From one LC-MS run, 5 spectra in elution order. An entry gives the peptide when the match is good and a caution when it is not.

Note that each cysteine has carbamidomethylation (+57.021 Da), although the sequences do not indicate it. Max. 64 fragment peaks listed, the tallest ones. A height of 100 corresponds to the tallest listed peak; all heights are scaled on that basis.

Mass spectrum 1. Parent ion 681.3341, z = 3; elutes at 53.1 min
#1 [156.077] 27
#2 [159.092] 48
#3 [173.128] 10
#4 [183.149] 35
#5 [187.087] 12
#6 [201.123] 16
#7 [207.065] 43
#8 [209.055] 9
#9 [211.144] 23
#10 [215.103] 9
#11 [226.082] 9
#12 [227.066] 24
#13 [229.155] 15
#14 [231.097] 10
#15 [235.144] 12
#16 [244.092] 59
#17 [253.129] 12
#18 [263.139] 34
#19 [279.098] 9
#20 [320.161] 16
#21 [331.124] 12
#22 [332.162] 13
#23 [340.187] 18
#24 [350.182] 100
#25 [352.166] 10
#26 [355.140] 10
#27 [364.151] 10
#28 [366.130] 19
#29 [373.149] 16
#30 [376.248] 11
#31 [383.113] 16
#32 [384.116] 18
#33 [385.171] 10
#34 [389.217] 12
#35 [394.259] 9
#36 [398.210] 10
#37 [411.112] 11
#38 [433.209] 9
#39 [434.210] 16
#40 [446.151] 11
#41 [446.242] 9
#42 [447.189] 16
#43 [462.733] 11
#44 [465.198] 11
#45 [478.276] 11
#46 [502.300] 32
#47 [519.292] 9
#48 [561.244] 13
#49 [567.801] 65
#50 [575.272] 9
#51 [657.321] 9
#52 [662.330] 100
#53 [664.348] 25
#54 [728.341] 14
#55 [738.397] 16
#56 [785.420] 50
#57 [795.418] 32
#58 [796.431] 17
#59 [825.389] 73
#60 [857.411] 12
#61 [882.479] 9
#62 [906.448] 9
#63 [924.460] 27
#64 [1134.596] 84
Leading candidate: DQSDYVSIPIEGPYKPPH
Certainty: 99%
Next best: none close
Assignments: 156.077 (y1); 226.082 (b2-H2O); 227.066 (b2-NH3); 244.092 (b2); 253.129 (y2); 331.124 (b3); 340.187 (PIE internal); 350.182 (y3); 366.130 (SDY internal); 389.217 (PYK internal); 398.210 (y7++); 446.151 (b4); 446.242 (GPYK internal); 447.189 (EGPY internal); 462.733 (y8++); 465.198 (SDYV internal); 478.276 (y4); 567.801 (y10++); 657.321 (PIEGPY internal); 738.397 (y6); 795.418 (y7); 906.448 (y8-H2O); 924.460 (y8); 1134.596 (y10)

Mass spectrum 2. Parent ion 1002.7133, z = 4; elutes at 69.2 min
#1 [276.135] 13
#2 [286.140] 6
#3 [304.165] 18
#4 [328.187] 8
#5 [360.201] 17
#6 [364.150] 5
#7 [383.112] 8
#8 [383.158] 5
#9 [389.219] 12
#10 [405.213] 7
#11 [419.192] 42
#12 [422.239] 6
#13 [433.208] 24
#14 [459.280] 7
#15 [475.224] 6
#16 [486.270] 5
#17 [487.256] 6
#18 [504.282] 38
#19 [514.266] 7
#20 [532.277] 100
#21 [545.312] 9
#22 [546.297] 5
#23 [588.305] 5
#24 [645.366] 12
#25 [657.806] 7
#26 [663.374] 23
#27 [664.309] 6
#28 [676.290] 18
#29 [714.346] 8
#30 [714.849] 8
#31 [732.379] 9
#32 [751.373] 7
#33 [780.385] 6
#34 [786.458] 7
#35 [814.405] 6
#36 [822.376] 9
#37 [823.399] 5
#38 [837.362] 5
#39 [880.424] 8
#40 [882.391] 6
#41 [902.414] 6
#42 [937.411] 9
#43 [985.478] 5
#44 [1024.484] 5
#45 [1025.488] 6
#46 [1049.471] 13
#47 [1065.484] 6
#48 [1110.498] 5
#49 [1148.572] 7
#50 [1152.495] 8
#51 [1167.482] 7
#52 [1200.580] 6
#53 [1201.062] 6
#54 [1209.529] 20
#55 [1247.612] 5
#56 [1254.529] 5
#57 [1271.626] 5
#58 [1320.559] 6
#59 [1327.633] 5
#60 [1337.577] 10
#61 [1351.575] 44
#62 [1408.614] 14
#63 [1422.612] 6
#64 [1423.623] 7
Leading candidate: ETHHESLNTPVSLLSGTEDVTSTFAPSGDDEYLDGQR via the M+3 peak
Certainty: 90%
Next best: none close
Assignments: 286.140 (y5-NH3++); 360.201 (y3); 475.224 (y4); 588.305 (y5); 657.806 (b12-H2O++); 676.290 (y12++); 714.346 (b13-H2O++); 714.849 (b13-NH3++); 751.373 (y6); 814.405 (b15-H2O++); 823.399 (b15++); 880.424 (y7); 1024.484 (b19++); 1049.471 (b9); 1065.484 (b20-NH3++); 1167.482 (y10); 1254.529 (y11); 1327.633 (b25++); 1351.575 (y12); 1422.612 (y13); 1423.623 (y13 isotope)

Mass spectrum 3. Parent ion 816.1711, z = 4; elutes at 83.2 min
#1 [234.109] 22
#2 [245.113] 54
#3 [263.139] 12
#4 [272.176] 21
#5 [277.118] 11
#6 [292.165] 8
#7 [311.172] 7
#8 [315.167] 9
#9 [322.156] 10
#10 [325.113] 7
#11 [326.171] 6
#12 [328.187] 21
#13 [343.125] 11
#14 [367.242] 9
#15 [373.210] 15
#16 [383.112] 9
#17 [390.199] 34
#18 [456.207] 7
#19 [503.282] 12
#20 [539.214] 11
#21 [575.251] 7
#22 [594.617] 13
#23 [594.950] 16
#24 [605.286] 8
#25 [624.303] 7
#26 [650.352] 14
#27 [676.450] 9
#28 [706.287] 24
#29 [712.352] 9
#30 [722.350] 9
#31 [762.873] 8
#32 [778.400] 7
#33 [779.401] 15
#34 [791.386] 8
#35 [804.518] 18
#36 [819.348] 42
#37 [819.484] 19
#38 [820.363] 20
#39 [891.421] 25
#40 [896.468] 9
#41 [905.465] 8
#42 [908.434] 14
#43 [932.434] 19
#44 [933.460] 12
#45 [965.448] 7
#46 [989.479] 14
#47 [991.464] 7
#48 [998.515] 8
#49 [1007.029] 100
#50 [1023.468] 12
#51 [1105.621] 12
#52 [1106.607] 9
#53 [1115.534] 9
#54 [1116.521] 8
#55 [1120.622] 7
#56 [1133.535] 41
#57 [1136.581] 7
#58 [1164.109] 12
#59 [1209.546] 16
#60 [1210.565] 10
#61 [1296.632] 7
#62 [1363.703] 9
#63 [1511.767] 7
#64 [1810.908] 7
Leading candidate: KADEMMLIGSGIPIRPVIQWDEEFIGEGK via the M+3 peak
Certainty: 99%
Next best: none close
Assignments: 277.118 (EF internal); 315.167 (b3); 390.199 (y4); 503.282 (y5); 575.251 (b5); 650.352 (y6); 676.450 (PIRPVI internal); 706.287 (b6); 779.401 (y7); 908.434 (y8); 989.479 (b9); 998.515 (y17-NH3++); 1007.029 (y17++); 1023.468 (y9); 1115.534 (b11-H2O); 1133.535 (b11); 1164.109 (y21++); 1209.546 (y10)

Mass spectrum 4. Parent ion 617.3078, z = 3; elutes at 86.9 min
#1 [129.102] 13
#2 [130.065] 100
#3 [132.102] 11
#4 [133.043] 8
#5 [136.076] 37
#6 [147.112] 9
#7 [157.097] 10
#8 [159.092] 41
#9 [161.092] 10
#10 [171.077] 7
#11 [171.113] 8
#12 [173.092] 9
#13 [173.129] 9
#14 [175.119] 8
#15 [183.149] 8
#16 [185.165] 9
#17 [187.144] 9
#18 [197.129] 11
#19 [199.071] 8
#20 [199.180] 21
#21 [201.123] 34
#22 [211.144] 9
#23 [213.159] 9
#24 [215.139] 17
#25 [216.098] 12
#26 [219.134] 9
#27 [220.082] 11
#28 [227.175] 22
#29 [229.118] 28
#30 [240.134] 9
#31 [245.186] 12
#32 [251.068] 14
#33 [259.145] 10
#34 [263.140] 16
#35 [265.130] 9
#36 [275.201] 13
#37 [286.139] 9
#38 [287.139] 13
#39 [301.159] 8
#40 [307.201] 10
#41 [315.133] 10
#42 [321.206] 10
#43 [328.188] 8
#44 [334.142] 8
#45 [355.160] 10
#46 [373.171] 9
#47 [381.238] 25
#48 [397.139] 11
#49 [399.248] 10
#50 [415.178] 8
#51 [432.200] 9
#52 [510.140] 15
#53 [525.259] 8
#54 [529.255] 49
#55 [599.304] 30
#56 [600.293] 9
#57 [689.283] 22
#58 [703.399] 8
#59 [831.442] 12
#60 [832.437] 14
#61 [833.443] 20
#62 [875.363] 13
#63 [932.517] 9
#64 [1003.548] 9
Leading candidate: LIVIDFTATWCPPCR via the M+1 peak
Certainty: 90%
Next best: none close
Assignments: 133.043 (imm. C(cam)); 159.092 (imm. W); 175.119 (y1); 199.180 (a2); 227.175 (b2); 265.130 (y4++); 328.188 (VID internal); 415.178 (y3-NH3); 432.200 (y3); 529.255 (y4); 689.283 (y5); 875.363 (y6)

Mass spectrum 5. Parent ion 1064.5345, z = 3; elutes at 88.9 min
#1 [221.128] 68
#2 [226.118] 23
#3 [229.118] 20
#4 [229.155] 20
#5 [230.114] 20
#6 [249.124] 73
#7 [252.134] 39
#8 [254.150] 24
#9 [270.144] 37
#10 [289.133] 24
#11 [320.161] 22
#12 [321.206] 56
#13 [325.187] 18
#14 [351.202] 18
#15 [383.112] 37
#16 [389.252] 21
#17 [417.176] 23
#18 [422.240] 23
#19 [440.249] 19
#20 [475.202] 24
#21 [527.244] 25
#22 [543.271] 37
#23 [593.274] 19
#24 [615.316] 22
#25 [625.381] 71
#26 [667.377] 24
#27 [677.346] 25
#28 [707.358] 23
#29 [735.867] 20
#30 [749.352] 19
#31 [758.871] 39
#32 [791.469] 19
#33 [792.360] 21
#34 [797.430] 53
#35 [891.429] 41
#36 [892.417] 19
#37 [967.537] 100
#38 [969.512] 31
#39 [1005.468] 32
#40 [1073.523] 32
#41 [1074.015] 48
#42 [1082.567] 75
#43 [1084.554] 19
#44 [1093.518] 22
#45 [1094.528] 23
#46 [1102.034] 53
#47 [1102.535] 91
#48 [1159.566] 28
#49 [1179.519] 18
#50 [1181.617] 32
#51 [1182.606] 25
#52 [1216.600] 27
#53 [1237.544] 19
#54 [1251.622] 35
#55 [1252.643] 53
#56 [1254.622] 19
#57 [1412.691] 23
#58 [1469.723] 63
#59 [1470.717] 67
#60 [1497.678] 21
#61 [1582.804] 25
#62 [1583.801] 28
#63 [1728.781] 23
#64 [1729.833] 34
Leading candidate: TFAPATVANLGPGFDFLGCAVDGLGDHVTLR via the M+3 peak
Certainty: 50%
Next best: TFAPATVAN(+0.98)LGPGFDFLGCAVDGLGDHVTLR via the M+2 peak, 40%
Assignments, assuming the first: 221.128 (a2); 249.124 (b2); 252.134 (PAT-H2O internal); 270.144 (PAT internal); 320.161 (b3); 325.187 (LGPG internal); 389.252 (y3); 417.176 (PGFD internal); 440.249 (PATVA internal); 625.381 (y5); 797.430 (y7); 967.537 (y9); 969.512 (b10-NH3); 1073.523 (y20++); 1082.567 (y10); 1093.518 (y21-NH3++); 1102.034 (y21++); 1102.535 (y21++ isotope); 1181.617 (y11); 1412.691 (y13); 1469.723 (y14); 1470.717 (y14 isotope); 1582.804 (y15); 1583.801 (y15 isotope)

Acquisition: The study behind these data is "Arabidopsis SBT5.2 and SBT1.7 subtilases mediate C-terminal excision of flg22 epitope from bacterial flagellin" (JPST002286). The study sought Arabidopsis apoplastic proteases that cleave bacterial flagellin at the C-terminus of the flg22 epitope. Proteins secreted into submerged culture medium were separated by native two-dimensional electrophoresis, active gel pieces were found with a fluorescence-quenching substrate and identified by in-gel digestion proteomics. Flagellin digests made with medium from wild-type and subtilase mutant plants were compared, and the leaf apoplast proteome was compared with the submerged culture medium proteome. The sample: organism: Arabidopsis thaliana; strain: Columbia; material: leaf apoplastic fluid; genotype: wild type; extract: Lys-C/trypsin digest. Digestion: trypsin. Run on Q Exactive, fragmented with HCD.